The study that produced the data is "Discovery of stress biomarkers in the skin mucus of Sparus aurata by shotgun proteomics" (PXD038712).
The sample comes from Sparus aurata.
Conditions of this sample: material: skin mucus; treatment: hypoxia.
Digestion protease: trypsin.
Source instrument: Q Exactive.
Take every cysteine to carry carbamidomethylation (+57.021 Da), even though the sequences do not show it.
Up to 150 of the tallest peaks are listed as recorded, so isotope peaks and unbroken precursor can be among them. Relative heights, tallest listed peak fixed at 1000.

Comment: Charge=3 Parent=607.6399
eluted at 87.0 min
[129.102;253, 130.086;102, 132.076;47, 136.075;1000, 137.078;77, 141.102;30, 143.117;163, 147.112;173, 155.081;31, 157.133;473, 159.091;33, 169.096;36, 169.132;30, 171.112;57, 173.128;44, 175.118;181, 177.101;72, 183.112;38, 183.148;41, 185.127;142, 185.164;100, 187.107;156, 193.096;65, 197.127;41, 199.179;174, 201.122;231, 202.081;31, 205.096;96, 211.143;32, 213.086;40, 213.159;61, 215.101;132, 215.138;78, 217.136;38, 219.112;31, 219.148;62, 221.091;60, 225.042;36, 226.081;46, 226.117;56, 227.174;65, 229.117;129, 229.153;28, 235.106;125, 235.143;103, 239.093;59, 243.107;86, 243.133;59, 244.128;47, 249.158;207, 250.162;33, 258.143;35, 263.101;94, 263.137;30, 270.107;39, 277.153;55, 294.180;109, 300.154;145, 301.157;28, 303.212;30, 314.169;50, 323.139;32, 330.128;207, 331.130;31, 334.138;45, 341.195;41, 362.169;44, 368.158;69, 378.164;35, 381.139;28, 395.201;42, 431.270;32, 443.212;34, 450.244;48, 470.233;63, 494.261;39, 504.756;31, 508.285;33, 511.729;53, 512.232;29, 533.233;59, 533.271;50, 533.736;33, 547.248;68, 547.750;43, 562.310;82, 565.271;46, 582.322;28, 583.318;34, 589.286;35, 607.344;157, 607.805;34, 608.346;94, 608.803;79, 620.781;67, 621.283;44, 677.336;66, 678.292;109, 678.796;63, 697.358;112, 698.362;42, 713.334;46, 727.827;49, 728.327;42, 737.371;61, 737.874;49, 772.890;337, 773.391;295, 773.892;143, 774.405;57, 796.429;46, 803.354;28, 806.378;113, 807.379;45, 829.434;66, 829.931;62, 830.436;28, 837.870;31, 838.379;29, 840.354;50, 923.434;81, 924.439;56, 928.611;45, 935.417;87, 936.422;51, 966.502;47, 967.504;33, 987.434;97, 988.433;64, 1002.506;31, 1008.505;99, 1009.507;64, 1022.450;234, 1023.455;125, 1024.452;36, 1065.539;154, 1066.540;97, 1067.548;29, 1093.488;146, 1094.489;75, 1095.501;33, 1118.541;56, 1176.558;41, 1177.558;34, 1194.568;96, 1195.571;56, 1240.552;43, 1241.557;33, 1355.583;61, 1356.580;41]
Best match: AIDVDIEGPDVNIEGHK
Confidence: high
Modifications: none | Molecular formula: C78H125N21O29 | Mass error: +1.5 ppm | Bonds covered: 11 of 16 | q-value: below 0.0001 | Protein match: AHNAK nucleoprotein (AHNAK, A0A671VWS5) | Position in protein: 1484-1500 | Protein's organism: Sparus aurata
Annotation:
147.112 → y1
341.195 → y3
470.233 → y4
583.318 → y5
697.358 → y6
796.429 → y7
1008.505 → y9
504.756 → y9(2+)
533.271 → y10(2+)
1194.568 → y11
185.127 → b2
300.154 → b3
129.102 → y1-H2O
130.086 → y1-NH3
1176.558 → y11-H2O
157.133 → a2
301.157 → b3 M+1
698.362 → y6 M+1
1009.507 → y9 M+1
1177.558 → y11-H2O M+1
1195.571 → y11 M+1